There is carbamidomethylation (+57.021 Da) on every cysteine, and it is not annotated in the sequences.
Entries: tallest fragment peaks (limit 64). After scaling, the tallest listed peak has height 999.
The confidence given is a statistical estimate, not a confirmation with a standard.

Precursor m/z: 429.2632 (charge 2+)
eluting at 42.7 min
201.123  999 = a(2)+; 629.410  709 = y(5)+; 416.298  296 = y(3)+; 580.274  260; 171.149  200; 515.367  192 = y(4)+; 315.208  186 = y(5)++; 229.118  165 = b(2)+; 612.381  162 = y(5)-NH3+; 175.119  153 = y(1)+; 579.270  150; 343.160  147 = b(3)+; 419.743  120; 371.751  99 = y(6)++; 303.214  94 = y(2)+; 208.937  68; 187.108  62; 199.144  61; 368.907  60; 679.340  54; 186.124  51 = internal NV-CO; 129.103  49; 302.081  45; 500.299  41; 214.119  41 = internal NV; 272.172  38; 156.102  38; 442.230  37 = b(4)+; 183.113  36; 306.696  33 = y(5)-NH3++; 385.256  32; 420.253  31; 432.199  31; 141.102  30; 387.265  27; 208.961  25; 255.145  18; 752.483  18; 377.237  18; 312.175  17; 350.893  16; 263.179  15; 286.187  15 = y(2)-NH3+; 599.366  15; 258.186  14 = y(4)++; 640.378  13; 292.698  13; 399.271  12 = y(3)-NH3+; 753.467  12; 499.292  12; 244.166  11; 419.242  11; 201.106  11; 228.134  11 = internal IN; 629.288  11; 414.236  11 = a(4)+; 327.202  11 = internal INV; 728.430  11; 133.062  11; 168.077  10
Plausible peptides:
1. DINVLKR: firm, 99%
Molecular formula: C37H68N12O11 | Calculated monoisotopic mass: 856.5131 Da | Explained intensity: 67% | Bond coverage: 6 of 6 | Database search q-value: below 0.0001 | Organism: Liquorilactobacillus hordei | Stretches of unproven order: none

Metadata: Label-free proteomics of water kefir lactic acid bacteria (Lactobacillus nagelii and Lactobacillus hordei) grown alone or in co-culture with Saccharomyces cerevisiae, to predict metabolic exchange between bacteria and yeast. Cultures were grown in water kefir medium for 10 h in triplicate; this dataset holds a single-culture L. hordei run. Proteins were cut into peptides with trypsin. Recorded with HCD fragmentation (instrument: Q Exactive HF).